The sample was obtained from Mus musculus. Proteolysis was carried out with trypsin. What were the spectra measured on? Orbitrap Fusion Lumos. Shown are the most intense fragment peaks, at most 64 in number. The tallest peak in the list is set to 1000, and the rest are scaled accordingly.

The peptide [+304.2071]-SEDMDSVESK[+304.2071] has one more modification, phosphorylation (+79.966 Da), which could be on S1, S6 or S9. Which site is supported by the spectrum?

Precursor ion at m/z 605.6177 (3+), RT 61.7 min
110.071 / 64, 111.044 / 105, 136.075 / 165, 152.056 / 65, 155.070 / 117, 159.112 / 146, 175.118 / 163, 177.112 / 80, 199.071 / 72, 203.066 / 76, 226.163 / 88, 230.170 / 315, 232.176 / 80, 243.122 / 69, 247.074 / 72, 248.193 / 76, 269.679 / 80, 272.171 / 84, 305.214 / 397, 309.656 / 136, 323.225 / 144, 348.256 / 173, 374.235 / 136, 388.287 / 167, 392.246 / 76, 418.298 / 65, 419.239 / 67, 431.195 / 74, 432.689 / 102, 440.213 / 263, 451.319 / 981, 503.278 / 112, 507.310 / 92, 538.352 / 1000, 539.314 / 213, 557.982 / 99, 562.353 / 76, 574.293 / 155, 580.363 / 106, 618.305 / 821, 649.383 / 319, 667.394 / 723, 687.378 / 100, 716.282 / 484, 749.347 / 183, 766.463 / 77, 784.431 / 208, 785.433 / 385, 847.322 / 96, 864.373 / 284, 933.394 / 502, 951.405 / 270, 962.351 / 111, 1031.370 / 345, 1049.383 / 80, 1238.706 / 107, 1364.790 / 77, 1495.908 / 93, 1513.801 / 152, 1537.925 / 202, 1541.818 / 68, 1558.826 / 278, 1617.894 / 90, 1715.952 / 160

Evidence: b3 at 716.282, b4 at 847.322 and b5 at 962.351. Fits S1. Does not fit S6. Ion(s) y2 at 538.352, y3 at 667.394 and b3 at 716.282: match for S1, no match for S9. The modification resides on S1; written in full, [+304.2071]-S[+79.9663]EDMDSVESK[+304.2071].

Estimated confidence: 99%
Assigned peaks: int DS = 203.066; y1^2 = 226.163; int DM = 247.074; y2^2 = 269.679; intact tag = 305.214; y1 = 451.319; b2-98 = 503.278; y2 = 538.352; b3-98 = 618.305; y3-18 = 649.383; y3 = 667.394; b3 = 716.282; b4-98 = 749.347; y4 = 766.463; b4 = 847.322; b5-98 = 864.373; b6-98 = 951.405; b5 = 962.351; b6-18 = 1031.370; b6 = 1049.383